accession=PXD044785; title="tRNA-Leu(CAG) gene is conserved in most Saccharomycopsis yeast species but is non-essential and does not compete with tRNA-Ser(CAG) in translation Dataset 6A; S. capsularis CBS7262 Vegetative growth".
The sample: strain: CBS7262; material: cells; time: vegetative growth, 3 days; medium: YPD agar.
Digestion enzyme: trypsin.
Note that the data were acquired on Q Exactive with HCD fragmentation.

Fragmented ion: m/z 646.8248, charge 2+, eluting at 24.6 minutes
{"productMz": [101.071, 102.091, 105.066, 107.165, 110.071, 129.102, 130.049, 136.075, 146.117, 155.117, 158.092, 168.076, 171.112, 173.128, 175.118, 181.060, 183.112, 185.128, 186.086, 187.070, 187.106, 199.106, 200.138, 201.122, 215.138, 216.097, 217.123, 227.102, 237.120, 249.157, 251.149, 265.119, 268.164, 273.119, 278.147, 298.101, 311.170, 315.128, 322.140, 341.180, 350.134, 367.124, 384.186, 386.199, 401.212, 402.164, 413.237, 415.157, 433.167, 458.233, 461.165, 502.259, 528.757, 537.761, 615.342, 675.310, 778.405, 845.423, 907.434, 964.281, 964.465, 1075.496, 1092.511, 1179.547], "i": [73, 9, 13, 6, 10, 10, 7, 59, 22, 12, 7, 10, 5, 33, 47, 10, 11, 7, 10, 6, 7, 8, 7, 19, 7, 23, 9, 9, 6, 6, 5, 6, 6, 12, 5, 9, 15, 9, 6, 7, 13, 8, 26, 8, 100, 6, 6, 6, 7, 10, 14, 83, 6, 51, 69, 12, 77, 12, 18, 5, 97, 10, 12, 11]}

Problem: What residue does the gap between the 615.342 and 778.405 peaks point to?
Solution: The separation is 163.063, consistent with tyrosine (Y) at residue mass 163.063.

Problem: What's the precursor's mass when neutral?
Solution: In daltons, 1291.635, from (m/z − 1.00728) × 2.

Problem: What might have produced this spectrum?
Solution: LSQGEYITPER, probability 0.99

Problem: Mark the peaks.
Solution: {"imm Q": 101.07, "imm Y": 136.08, "y1-NH3": 158.09, "TP-CO internal": 171.11, "a2": 173.13, "y1": 175.12, "b2-H2O": 183.11, "QG internal": 186.09, "GE internal": 187.07, "TP internal": 199.11, "b2": 201.12, "IT internal": 215.14, "SQ internal": 216.10, "PE internal": 227.10, "SQG internal": 273.12, "b3-H2O": 311.17, "QGE internal": 315.13, "GEY internal": 350.13, "y3-NH3": 384.19, "b4": 386.20, "y3": 401.21, "y4": 502.26, "y9-H2O++": 537.76, "y5": 615.34, "y6": 778.41, "y8": 964.47, "y9-NH3": 1075.50, "y10": 1179.55}